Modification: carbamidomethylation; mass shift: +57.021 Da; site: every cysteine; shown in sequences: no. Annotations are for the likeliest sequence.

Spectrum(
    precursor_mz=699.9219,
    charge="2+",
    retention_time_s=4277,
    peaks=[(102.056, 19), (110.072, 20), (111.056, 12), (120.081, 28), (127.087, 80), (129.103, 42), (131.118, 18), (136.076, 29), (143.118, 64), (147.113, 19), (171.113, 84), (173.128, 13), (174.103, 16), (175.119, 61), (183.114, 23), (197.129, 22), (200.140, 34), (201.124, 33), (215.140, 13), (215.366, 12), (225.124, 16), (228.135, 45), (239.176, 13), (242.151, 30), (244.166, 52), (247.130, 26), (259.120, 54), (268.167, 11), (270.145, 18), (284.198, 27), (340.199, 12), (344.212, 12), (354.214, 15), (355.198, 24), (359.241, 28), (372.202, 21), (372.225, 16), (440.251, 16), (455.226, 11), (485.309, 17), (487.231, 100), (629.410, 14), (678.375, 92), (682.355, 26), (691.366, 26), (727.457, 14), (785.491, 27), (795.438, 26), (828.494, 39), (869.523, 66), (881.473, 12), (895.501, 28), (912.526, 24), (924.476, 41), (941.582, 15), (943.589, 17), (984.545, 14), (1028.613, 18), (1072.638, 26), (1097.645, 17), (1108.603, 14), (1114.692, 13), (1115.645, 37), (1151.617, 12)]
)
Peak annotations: 171.11: b2, 143.12: a2, 244.17: y2, 129.10: y1-H2O, 828.49: y7, 1115.65: y10, 284.20: b3, 355.20: y3-NH3, 147.11: y1, 1028.61: y9, 485.31: y4, 1097.65: y10-H2O, 372.23: y3, 440.25: b5-H2O, 941.58: y8, 354.21: y3-H2O
Potential peptides: {"AVISSLTAK(+43.01)LQPK": "90%"}
Formula: C62H111N17O19; Theoretical neutral mass: 1397.8242 Da; Intensity explained: 28%; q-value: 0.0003; Observed mass: 1397.829 Da

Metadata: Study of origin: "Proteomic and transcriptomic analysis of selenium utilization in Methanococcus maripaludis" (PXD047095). The sample under study is from Methanococcus maripaludis. The study asks which genes and proteins of the methanogenic archaeon Methanococcus maripaludis respond to selenium supply. Five replicate cultures grown with selenite (culture 0) were serially passaged eight times in selenium-free medium (cultures 1 to 8), and the proteome and transcriptome of selenium-adequate and selenium-depleted cells were compared. Selenium sources and putative transporter mutants were further tested with a reporter strain. Experimental condition: strain: JJ (DSM 2067); genome: CP026606; material: cells; medium: McSe medium. The proteins had been digested by trypsin. Fragment spectra were generated by HCD and measured on Q Exactive.